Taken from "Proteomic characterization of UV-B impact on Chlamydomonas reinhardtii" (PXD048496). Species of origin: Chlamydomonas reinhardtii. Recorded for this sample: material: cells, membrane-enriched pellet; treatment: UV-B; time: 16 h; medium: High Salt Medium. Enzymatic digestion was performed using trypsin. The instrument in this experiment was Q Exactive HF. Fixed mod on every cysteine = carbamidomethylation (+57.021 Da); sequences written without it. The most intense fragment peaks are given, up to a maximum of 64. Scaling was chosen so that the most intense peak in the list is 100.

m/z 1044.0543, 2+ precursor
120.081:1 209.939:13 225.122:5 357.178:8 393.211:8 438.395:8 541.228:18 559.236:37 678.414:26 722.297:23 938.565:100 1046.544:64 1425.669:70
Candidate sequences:
* (+27.99)-TLNSDYILSNPPKEILNK (40%)
Neutral mass: 2086.094 Da
Peak assignments:
938.565,y(8)
357.178,b(3)
559.236,b(5)
722.297,b(6)
225.122,b(2)-H2O
541.228,b(5)-H2O
678.414,internal-PPKEIL